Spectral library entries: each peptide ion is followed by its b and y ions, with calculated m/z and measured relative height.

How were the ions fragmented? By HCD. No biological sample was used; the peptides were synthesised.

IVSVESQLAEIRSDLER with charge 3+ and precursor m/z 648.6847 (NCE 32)
```text
175.119 ... 156 y(1)
213.160 ... 204 b(2)
300.192 ... 45 b(3)
417.246 ... 58 y(3)
444.749 ... 33 y(7)^2
509.270 ... 20 y(8)^2
532.273 ... 15 y(4)
544.788 ... 35 y(9)^2
601.330 ... 51 y(10)^2
665.360 ... 42 y(11)^2
708.876 ... 243 y(12)^2
773.397 ... 315 y(13)^2
822.931 ... 123 y(14)^2
866.447 ... 999 y(15)^2
885.468 ... 34 b(16)^2
888.490 ... 28 y(7)
915.981 ... 91 y(16)^2
```

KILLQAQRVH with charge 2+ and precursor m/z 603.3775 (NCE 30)
```text
156.077 ... 999 y(1)
242.186 ... 69 b(2)
255.145 ... 38 y(2)
355.270 ... 93 b(3)
369.704 ... 34 y(6)^2
411.246 ... 65 y(3)
426.246 ... 37 y(7)^2
468.354 ... 70 b(4)
476.309 ... 53 b(8)^2
482.788 ... 219 y(8)^2
525.843 ... 71 b(9)^2
539.330 ... 163 y(9)^2
596.413 ... 32 b(5)
610.342 ... 223 y(5)
738.401 ... 358 y(6)
851.485 ... 319 y(7)
951.610 ... 43 b(8)
964.569 ... 351 y(8)
1077.653 ... 82 y(9)
```

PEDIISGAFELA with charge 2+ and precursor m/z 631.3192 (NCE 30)
```text
203.139 ... 897 y(2)
227.103 ... 162 b(2)
342.130 ... 466 b(3)
455.214 ... 749 b(4)
568.298 ... 417 b(5)
655.330 ... 198 b(6)
712.351 ... 189 b(7)
783.388 ... 999 b(8)
930.457 ... 411 b(9)
1059.499 ... 692 b(10)
```

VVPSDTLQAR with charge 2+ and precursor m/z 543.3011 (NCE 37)
```text
175.119 ... 126 y(1)
199.144 ... 102 b(2)
246.156 ... 49 y(2)
374.215 ... 101 y(3)
444.233 ... 310 y(8)^2
487.299 ... 107 y(4)
588.346 ... 460 y(5)
703.373 ... 463 y(6)
790.405 ... 999 y(7)
887.458 ... 693 y(8)
```

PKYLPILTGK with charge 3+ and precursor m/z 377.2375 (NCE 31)
```text
147.113 ... 303 y(1)
204.134 ... 725 y(2)
209.637 ... 64 y(4)^2
226.155 ... 150 b(2)
300.181 ... 209 b(5)^2
305.182 ... 841 y(3)
314.705 ... 149 y(6)^2
389.218 ... 167 b(3)
418.266 ... 999 y(4)
502.302 ... 333 b(4)
531.350 ... 174 y(5)
599.355 ... 156 b(5)
628.403 ... 130 y(6)
712.439 ... 128 b(6)
```

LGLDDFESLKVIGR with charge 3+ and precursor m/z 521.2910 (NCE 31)
```text
171.113 ... 136 b(2)
175.119 ... 19 y(1)
232.140 ... 58 y(2)
284.197 ... 20 b(3)
286.698 ... 5 y(5)^2
345.224 ... 80 y(3)
386.756 ... 23 y(7)^2
399.224 ... 15 b(4)
444.293 ... 113 y(4)
451.277 ... 29 y(8)^2
524.811 ... 149 y(9)^2
572.388 ... 104 y(5)
582.325 ... 240 y(10)^2
639.838 ... 601 y(11)^2
685.472 ... 33 y(6)
696.380 ... 381 y(12)^2
724.891 ... 999 y(13)^2
772.504 ... 134 y(7)
877.394 ... 6 b(8)
901.547 ... 96 y(8)
1048.615 ... 32 y(9)
1163.642 ... 20 y(10)
1217.641 ... 14 b(11)
1278.669 ... 16 y(11)
```

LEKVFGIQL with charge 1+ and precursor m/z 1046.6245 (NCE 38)
```text
132.102 ... 66 y(1)
243.134 ... 709 b(2)
260.160 ... 248 y(2)
371.229 ... 235 b(3)
470.297 ... 999 b(4)
617.366 ... 144 b(5)
674.387 ... 176 b(6)
787.471 ... 50 b(7)
```